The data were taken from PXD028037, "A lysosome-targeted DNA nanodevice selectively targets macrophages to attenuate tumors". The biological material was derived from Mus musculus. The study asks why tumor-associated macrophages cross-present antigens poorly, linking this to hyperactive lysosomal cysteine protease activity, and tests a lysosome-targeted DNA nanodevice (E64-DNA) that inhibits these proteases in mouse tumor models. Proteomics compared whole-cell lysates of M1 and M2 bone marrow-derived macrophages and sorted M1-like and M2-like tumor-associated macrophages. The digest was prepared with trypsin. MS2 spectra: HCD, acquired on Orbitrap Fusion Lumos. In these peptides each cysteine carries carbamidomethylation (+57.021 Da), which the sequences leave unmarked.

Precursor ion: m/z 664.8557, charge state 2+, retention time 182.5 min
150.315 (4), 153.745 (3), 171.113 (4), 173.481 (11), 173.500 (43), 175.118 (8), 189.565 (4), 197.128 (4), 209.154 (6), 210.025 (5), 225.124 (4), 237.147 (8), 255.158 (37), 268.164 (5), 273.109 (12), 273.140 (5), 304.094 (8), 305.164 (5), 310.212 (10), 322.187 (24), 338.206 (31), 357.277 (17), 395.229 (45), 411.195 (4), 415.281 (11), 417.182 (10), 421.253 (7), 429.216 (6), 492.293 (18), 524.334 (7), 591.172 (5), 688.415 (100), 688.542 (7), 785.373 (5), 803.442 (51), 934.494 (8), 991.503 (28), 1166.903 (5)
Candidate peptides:
1) [-17.0265]-QLIGMDPVAVFR [99%]
Modified residues: cyclisation to pyroglutamate on the N-terminus; Molecular formula: C61H97N15O16S; Monoisotopic mass: 1327.6958 Da; Precursor error: +0.8 ppm; Matched intensity: 63%; Bonds covered: 9 of 11; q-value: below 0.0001; From protein: Unconventional myosin-IXb (Myo9b, Q9QY06); Location: 673-684; Measured neutral mass: 1327.697 Da
Fragment assignments:
171.11 internal IG
175.12 y1
197.13 a2
225.12 b2
268.16 internal PVA
304.09 internal GMD
305.16 y2-NH3
310.21 a3
322.19 y2
338.21 b3
395.23 b4
417.18 internal IGMD
421.25 y3
492.29 y4
688.42 y6
803.44 y7
991.50 y9